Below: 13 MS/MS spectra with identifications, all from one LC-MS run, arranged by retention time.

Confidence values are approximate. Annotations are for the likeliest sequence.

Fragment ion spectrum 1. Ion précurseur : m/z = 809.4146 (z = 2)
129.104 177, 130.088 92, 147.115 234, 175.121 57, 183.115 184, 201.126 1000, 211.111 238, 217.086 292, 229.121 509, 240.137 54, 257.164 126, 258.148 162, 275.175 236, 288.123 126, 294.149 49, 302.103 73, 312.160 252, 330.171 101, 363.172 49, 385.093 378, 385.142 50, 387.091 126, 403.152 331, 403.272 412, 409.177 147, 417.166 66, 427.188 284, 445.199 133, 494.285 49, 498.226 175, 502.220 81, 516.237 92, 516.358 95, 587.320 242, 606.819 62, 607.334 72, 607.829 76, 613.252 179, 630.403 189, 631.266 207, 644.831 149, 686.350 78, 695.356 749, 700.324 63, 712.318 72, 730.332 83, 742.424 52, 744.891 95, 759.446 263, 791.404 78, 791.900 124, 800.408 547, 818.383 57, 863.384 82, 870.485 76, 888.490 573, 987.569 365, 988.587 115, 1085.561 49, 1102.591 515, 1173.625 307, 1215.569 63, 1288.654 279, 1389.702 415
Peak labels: y1 at 147.115, y2 at 275.175, y3 at 403.272, y4 at 516.358, y5 at 630.403, y6 at 759.446, y7 at 888.490, y8 at 987.569, y8^2 at 494.285, y9 at 1102.591, y10 at 1173.625, y10^2 at 587.320, y11 at 1288.654, y11^2 at 644.831, y12 at 1389.702, y12^2 at 695.356, y13^2 at 744.891, b2 at 229.121, b3 at 330.171, b4 at 445.199, b5 at 516.237, b6 at 631.266, b7 at 730.332, y1-H2O at 129.104, y1-NH3 at 130.088, y2-H2O at 257.164, y2-NH3 at 258.148, y6-NH3 at 742.424, y7-H2O at 870.485, y9-NH3 at 1085.561, y12-H2O^2 at 686.350, b2-H2O at 211.111, b3-H2O at 312.160, b4-H2O at 427.188, b5-H2O at 498.226, b6-H2O at 613.252, b7-H2O at 712.318, a2 at 201.126, precursor-H2O^2 at 800.408, internal-TD at 217.086, internal-TDA at 288.123, internal-DAD at 302.103, internal-TDAD at 403.152
Candidates, best first:
  EVTDADVEENIKQK - 0.99

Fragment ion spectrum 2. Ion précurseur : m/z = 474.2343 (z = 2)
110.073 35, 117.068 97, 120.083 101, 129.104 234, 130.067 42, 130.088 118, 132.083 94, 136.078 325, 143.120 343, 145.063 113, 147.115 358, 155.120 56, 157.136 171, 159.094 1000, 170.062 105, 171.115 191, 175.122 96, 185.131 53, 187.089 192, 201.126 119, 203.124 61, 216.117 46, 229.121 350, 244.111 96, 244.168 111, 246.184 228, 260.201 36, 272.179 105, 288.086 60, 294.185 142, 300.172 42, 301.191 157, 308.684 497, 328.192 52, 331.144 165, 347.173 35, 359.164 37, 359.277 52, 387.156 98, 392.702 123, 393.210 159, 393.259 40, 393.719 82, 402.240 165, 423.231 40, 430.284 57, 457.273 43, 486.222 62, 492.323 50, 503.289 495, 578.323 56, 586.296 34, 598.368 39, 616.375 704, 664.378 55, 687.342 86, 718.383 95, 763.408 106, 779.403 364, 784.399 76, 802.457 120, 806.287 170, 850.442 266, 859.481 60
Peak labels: y1 at 147.115, y3 at 423.231, y4 at 586.296, y5 at 687.342, y6 at 784.399, y6^2 at 392.702, y1-H2O at 129.104, y1-NH3 at 130.088, immonium F at 120.083, immonium Y at 136.078
Candidates, best first:
  YPTYFEK - 0.85
Probable second peptide in the scan: SGWITTGPK (2+, m/z 473.76): b2 at 145.063, y2 at 244.168, y3 at 301.191, b3 at 331.144, y4 at 402.240, y5 at 503.289, y6 at 616.375, y7 at 802.457, y8 at 859.481

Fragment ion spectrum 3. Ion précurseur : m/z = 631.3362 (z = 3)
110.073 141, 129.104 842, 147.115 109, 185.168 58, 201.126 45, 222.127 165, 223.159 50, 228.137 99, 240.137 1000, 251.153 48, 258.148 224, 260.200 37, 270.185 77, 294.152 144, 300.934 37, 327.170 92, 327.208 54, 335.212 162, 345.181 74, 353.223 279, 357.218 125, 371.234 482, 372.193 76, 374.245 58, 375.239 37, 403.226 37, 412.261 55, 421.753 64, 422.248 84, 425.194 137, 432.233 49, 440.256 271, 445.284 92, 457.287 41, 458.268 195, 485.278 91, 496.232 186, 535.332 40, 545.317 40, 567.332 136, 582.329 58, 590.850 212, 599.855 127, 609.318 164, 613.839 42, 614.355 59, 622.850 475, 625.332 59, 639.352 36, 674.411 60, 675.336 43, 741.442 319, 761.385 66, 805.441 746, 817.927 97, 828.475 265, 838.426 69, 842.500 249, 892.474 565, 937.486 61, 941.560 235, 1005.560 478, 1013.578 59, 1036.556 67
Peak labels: y3 at 375.239, y5 at 674.411, y7 at 842.500, y7^2 at 421.753, y10^2 at 582.329, y11^2 at 639.352, y13^2 at 761.385, y14^2 at 817.927, b2 at 258.148, b3 at 371.234, b2-H2O at 240.137, b3-H2O at 353.223, precursor-H2O^3 at 625.332, internal-PAWLV at 567.332, immonium H at 110.073
Candidates, best first:
  EKIEDNPSHPAWLVTR - 0.90
Probable second peptide in the scan: EKLSPVLAMM(ox)K (2+, m/z 631.85): y1 at 147.115, y2 at 294.152, y3 at 425.194, b4 at 458.268, y4 at 496.232, y5 at 609.318, y7 at 805.441, y8 at 892.474, y9 at 1005.560

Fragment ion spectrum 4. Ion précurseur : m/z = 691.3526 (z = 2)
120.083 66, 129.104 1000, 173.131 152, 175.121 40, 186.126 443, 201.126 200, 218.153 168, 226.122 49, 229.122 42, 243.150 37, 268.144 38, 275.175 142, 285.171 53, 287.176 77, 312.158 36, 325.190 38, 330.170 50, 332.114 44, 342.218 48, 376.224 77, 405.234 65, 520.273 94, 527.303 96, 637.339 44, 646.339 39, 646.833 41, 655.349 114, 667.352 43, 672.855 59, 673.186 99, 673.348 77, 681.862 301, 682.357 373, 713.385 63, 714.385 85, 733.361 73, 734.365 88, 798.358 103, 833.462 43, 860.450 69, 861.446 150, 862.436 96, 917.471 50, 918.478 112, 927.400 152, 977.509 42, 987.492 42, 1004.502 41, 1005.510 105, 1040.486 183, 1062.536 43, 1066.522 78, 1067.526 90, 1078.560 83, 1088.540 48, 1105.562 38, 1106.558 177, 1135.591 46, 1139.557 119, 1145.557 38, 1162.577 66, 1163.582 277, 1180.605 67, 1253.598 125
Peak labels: y1 at 175.121, y3 at 405.234, y6 at 798.358, y7 at 927.400, y8 at 1040.486, y9 at 1139.557, y10 at 1253.598, b2 at 243.150, b3 at 342.218, b7 at 862.436, b2-NH3 at 226.122, b3-NH3 at 325.190
Candidates, best first:
  KNVLEYDDVMR - 0.90
Probable second peptide in the scan: QRIEWFGSTGKA (2+, m/z 690.37): y2 at 218.153, y3 at 275.175, b2 at 285.171, y4 at 376.224, b4 at 527.303, y7 at 667.352, b5 at 713.385, b6 at 860.450, b7 at 917.471, b8 at 1004.502, b9 at 1105.562, b10 at 1162.577

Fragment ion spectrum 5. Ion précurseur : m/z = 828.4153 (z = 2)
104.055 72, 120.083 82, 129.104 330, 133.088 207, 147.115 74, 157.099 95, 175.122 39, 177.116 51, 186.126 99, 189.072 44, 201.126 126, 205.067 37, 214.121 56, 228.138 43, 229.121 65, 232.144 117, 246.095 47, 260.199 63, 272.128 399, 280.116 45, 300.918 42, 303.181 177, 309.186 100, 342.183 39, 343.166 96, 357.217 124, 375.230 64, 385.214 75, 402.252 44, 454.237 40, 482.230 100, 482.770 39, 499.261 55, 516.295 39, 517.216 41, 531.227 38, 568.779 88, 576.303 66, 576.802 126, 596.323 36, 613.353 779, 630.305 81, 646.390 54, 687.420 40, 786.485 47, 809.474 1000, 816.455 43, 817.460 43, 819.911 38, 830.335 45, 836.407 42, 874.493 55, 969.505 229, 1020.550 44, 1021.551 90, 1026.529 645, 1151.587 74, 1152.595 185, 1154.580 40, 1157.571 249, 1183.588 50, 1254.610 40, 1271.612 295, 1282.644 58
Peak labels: y1 at 175.122, y2 at 232.144, y3 at 303.181, y4 at 402.252, y5 at 516.295, y6 at 613.353, y8 at 809.474, y9 at 969.505, y10 at 1026.529, y11 at 1157.571, y12 at 1271.612, b2 at 157.099, b3 at 272.128, b4 at 385.214, b5 at 499.261, b6 at 630.305, y6-NH3 at 596.323, b5-NH3 at 482.230, b8-NH3 at 830.335, a2 at 129.104, a4 at 357.217, precursor-NH3^2 at 819.911, internal-NV-CO at 186.126, internal-MG at 189.072, internal-DI-CO at 201.126, internal-NV at 214.121, internal-IN at 228.138, internal-DI at 229.121, internal-NM at 246.095, internal-NVAG at 342.183, internal-DIN at 343.166, immonium M at 104.055
Candidates, best first:
  GVDINMGC(cam)PVPNVAGR - 0.99

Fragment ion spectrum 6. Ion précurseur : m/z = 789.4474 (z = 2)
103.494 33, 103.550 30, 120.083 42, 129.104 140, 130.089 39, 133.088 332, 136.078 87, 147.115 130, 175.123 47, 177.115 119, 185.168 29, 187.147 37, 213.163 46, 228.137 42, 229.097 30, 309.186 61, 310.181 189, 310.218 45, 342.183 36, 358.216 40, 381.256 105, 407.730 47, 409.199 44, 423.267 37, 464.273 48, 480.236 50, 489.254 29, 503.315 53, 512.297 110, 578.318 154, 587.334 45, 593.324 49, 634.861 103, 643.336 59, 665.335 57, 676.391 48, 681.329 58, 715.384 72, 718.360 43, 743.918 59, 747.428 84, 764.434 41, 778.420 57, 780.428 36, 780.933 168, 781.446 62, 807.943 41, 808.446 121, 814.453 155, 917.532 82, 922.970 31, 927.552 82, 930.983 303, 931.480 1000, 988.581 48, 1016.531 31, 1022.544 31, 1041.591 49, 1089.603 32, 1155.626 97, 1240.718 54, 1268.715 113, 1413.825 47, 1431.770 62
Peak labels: y1 at 147.115, y2 at 310.181, y3 at 423.267, y6 at 764.434, b7 at 715.384, b8 at 814.453, b8^2 at 407.730, b9^2 at 464.273, b10 at 1041.591, b11 at 1155.626, b11^2 at 578.318, b12 at 1268.715, b12^2 at 634.861, b13 at 1431.770, y1-H2O at 129.104, y1-NH3 at 130.089, a12 at 1240.718, precursor-NH3^2 at 780.933, internal-LNN at 342.183, immonium Y at 136.078
Candidates, best first:
  RDVSASVVLNNLYK - 0.90

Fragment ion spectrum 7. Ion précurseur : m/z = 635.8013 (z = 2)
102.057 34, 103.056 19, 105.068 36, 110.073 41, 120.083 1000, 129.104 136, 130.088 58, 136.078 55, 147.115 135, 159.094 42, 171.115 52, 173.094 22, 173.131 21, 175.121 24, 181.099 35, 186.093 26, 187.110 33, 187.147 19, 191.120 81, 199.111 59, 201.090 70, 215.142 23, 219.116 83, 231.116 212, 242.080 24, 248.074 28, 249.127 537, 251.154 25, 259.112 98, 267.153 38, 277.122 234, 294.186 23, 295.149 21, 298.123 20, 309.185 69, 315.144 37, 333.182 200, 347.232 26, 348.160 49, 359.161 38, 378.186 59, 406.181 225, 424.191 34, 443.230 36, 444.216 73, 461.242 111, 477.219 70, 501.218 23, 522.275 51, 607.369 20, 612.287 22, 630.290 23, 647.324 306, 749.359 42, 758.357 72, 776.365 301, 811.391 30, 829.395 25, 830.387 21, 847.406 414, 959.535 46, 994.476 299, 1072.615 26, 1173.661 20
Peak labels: y1 at 147.115, y3 at 333.182, y4 at 461.242, y5 at 647.324, y6 at 776.365, y7 at 847.406, y8 at 994.476, b2 at 277.122, b3 at 424.191, y1-H2O at 129.104, y1-NH3 at 130.088, y4-H2O at 443.230, y4-NH3 at 444.216, y6-H2O at 758.357, y7-H2O at 829.395, b2-H2O at 259.112, b3-H2O at 406.181, b4-H2O at 477.219, a1 at 102.057, a2 at 249.127, internal-AE-CO at 173.094, internal-FA-CO at 191.120, internal-AE at 201.090, internal-FA at 219.116, internal-FF-CO at 267.153, internal-FF at 295.149, internal-FAE at 348.160, internal-EWQG at 501.218, immonium F at 120.083, immonium W at 159.094
Candidates, best first:
  EFFAEWQGEK - 0.99

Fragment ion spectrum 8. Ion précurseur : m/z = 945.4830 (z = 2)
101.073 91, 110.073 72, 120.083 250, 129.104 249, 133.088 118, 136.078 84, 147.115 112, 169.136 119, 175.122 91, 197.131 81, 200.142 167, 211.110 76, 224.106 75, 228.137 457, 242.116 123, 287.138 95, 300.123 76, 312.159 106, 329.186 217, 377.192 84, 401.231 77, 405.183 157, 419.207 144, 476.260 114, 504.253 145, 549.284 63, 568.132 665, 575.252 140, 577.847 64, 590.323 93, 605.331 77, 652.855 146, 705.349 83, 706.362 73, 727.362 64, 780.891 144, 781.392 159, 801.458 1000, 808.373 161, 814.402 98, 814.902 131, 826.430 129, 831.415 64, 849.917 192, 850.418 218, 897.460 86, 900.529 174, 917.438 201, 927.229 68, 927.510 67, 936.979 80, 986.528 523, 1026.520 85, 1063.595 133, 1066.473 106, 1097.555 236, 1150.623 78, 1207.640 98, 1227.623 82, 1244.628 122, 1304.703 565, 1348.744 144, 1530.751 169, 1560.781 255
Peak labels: y1 at 147.115, y6 at 590.323, y7 at 705.349, y10 at 986.528, y15 at 1560.781, y15^2 at 780.891, y16^2 at 831.415, b2 at 228.137, b3 at 329.186, y1-H2O at 129.104, y11-NH3 at 1097.555, y11-NH3^2 at 549.284, y12-NH3 at 1244.628, b2-NH3 at 211.110, b3-NH3 at 312.159, a2 at 200.142, internal-PDS at 300.123, internal-PDSFQ at 575.252, immonium Q at 101.073, immonium F at 120.083, y15^2 iso1 at 781.392
Candidates, best first:
  NLTPDSFQPALDSGLADK via the M+1 peak - 0.90

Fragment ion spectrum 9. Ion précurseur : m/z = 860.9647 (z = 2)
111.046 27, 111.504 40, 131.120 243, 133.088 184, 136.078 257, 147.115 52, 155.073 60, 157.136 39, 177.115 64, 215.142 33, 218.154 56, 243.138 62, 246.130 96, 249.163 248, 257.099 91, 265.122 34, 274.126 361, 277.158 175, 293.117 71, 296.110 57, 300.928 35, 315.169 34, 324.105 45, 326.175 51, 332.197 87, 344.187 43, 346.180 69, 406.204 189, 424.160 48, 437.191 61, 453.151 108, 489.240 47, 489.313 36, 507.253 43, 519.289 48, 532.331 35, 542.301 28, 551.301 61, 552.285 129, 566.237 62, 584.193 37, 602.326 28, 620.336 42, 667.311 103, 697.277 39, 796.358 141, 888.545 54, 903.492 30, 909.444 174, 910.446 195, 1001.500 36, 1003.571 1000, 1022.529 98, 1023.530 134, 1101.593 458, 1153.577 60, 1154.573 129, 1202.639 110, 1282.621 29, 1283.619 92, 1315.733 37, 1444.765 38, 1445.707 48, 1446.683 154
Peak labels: y1 at 147.115, y2 at 218.154, y5 at 489.313, y9 at 903.492, y11 at 1101.593, y11^2 at 551.301, y12 at 1202.639, y13 at 1315.733, y14 at 1444.765, b2 at 277.158, b3 at 406.204, b4 at 519.289, b5 at 620.336, y11-H2O^2 at 542.301, b5-H2O at 602.326, a2 at 249.163, internal-ELT-H2O at 326.175, internal-ELT at 344.187, immonium Y at 136.078
Candidates, best first:
  YIELTPTGELDLASAK - 0.90

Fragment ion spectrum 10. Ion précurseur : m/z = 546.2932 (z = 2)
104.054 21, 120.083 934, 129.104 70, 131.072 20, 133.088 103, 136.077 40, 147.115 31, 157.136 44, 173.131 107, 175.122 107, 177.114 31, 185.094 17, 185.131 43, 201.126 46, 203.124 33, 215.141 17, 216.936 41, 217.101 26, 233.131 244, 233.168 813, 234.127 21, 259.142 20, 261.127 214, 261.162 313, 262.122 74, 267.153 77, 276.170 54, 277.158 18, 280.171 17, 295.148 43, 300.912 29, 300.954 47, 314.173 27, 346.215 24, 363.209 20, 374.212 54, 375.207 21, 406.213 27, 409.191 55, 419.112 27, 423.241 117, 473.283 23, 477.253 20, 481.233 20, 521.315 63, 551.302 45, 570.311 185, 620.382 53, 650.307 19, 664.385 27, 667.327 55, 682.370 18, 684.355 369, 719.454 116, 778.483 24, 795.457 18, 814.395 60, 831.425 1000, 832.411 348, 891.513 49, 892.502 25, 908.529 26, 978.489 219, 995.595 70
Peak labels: y1 at 175.122, y2 at 276.170, y3 at 423.241, y4 at 570.311, y5 at 684.355, y6 at 831.425, y7 at 978.489, b2 at 261.162, y2-NH3 at 259.142, y3-NH3 at 406.213, y5-NH3 at 667.327, y6-NH3 at 814.395, y7-NH3^2 at 481.233, a2 at 233.168, internal-FN-CO at 234.127, internal-FN at 262.122, internal-FF-CO at 267.153, internal-FF at 295.148, internal-FFN at 409.191, immonium F at 120.083
Candidates, best first:
  LFFNFFTR - 0.99

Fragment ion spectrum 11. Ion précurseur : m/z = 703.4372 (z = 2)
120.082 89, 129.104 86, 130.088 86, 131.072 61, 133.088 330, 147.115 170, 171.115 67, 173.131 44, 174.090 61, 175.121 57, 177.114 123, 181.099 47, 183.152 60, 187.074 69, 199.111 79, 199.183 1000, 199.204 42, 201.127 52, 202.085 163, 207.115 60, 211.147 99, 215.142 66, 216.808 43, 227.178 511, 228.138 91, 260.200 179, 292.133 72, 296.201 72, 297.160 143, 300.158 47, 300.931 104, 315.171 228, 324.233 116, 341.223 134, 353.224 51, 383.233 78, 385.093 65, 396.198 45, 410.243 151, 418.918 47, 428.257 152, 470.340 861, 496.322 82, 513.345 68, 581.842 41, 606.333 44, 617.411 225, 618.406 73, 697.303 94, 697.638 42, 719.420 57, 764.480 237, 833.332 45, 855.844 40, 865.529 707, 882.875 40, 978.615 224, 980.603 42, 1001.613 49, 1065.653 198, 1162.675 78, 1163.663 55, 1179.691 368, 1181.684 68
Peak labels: y1 at 147.115, y2 at 260.200, y4 at 470.340, y5 at 617.411, y6 at 764.480, y7 at 865.529, y8 at 978.615, y9 at 1065.653, y10 at 1179.691, b2 at 227.178, b3 at 341.223, b4 at 428.257, y1-H2O at 129.104, y1-NH3 at 130.088, y10-NH3 at 1162.675, y10-NH3^2 at 581.842, b4-H2O at 410.243, a2 at 199.183, internal-SL-CO at 173.131, internal-NS-CO at 174.090, internal-PI-CO at 183.152, internal-SL at 201.127, internal-NS at 202.085, internal-PI at 211.147, internal-LT at 215.142, internal-LN at 228.138, internal-LNS-H2O at 297.160, internal-LNS at 315.171, internal-PII at 324.233, internal-TFF at 396.198, immonium F at 120.082
Candidates, best first:
  LLNSLTFFPIIK - 0.99

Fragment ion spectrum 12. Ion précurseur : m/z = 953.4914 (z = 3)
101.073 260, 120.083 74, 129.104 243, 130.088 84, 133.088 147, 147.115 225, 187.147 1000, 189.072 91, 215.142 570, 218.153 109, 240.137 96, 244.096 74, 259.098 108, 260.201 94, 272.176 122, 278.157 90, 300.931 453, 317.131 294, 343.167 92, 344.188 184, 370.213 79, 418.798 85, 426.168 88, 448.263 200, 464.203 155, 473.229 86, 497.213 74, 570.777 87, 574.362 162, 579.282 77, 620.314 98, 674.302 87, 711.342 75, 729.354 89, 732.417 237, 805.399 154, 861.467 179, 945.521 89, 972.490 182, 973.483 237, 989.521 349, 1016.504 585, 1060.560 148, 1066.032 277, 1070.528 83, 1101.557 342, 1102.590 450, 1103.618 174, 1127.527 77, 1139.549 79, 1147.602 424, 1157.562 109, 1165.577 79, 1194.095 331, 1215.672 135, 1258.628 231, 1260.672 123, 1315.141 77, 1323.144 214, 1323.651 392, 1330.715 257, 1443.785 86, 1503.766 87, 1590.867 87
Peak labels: y1 at 147.115, y2 at 260.201, y3^2 at 187.147, y5 at 574.362, y8 at 945.521, y9 at 1060.560, y10 at 1147.602, y11 at 1260.672, y13 at 1503.766, b10 at 1070.528, b11 at 1157.562, b11^2 at 579.282, y1-H2O at 129.104, y1-NH3 at 130.088, b2-H2O at 240.137, b11-H2O at 1139.549, b11-NH3^2 at 570.777, b12-NH3^2 at 620.314, internal-VDQ at 343.167, immonium Q at 101.073
Candidates, best first:
  EKLNGNDDALSVVDQLSDEEISNLLK - 0.90
Probable second peptide in the scan: GMQFLDLIQEGNIGLMK (2+, m/z 954.01): b2 at 189.072, y2 at 278.157, b3 at 317.131, y4 at 448.263, b4 at 464.203, y7 at 732.417, b7 at 805.399, y9 at 989.521, y12 at 1330.715, y14 at 1590.867

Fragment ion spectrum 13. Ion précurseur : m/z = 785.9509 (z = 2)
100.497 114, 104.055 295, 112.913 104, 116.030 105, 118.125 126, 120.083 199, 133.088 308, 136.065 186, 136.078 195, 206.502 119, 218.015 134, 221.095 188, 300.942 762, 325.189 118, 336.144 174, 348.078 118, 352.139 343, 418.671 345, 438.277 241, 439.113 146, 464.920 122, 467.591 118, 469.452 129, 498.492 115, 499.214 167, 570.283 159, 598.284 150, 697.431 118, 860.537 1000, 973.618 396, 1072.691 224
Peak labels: y7 at 860.537, y8 at 973.618, y9 at 1072.691, b2 at 221.095, b3 at 352.139, b5 at 598.284, a5 at 570.283, internal-GMF at 336.144, internal-IPLN at 438.277, immonium M at 104.055, immonium F at 120.083, immonium Y at 136.078
Candidates, best first:
  YGMFVIPLNIIYK - 0.90

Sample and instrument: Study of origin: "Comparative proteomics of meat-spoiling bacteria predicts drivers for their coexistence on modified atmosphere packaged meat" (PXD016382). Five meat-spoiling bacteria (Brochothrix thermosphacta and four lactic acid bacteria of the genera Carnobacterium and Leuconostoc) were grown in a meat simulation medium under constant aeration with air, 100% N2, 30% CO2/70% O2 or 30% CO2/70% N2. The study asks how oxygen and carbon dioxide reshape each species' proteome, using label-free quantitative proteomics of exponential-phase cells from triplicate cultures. The sample: material: bacterial cells; medium: meat simulation medium; time: exponential growth phase. Cleavage enzyme: trypsin. Instrument = Q Exactive HF-X; fragmentation = HCD.